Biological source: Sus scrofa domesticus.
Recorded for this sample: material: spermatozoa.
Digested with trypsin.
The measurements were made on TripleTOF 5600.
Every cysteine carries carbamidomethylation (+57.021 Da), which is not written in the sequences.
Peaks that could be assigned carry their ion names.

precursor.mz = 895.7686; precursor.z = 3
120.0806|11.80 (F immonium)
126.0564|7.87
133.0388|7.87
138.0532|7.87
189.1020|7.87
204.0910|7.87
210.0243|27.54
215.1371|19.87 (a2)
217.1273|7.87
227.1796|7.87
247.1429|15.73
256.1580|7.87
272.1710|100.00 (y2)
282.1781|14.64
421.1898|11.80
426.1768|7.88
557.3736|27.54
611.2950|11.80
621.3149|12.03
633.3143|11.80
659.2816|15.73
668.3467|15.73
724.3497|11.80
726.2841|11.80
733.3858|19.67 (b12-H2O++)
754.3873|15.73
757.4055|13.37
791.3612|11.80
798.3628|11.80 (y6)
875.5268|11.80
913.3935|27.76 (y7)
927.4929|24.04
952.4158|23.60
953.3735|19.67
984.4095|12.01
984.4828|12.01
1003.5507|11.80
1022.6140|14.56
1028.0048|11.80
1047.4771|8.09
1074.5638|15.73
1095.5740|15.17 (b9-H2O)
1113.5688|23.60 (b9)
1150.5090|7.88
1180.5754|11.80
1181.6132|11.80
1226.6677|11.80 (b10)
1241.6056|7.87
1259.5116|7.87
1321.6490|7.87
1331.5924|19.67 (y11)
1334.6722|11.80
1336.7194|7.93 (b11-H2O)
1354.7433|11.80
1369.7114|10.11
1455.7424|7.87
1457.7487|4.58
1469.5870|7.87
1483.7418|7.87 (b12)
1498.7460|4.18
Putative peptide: EIFLQRPDNIQEFAADYFTDPR (confidence 90%)
Modified residues: none
Formula: C122H177N31O38
Calculated mass: 2684.2871 Da
Error: -1.2 ppm
Matched intensity: 32%
Backbone bonds with an ion: 7 of 21
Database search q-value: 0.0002
Protein match: Regulatory subunit of type II PKA R-subunit domain containing 1 (RIIAD1, A0A8D0XJI2)
Position in protein: 55-76
Species: Sus scrofa
Precursor neutral mass: 2684.284 Da
Order not fixed by the main ion series: E1-N9, F13-A15, Y17-D20, P21-R22